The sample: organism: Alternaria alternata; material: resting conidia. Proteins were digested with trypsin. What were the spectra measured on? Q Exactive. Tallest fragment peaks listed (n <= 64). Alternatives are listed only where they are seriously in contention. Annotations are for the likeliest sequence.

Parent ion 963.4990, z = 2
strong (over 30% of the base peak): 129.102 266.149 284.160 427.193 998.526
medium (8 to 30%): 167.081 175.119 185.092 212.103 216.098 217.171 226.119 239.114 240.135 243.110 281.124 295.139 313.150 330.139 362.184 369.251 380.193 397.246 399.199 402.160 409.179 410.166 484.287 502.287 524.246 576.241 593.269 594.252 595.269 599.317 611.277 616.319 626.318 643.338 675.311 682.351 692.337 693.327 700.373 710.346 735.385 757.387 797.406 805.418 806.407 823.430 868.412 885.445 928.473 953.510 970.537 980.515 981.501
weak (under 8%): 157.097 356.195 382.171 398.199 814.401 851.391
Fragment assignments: 243.11 = internal-GAN, 266.15 = internal-PSV-H2O, 284.16 = internal-PSV, 295.14 = internal-PSQ-H2O, 313.15 = internal-PSQ, 330.14 = internal-SQN, 356.20 = b4, 397.25 = internal-PSVI, 402.16 = internal-DTNA, 427.19 = internal-PSQN, 484.29 = b5, 502.29 = y5, 524.25 = internal-PSQNP, 599.32 = b6, 611.28 = internal-PSQNPS, 616.32 = y6, 682.35 = b7-H2O, 700.37 = b7, 814.40 = b8, 868.41 = b9-NH3, 885.45 = b9, 928.47 = y9, 970.54 = a10, 980.52 = b10-H2O, 981.50 = b10-NH3, 998.53 = b10
What it could be: {"LGANKDTNAIPSQNPSVIS": "99%"}
Mods: none | Molecular formula: C81H136N24O30 | Theoretical neutral mass: 1924.9854 Da | Precursor error: -1.0 ppm | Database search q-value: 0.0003 | Order not shown by the fragments: L1-N4, P11-Q13, P15-S19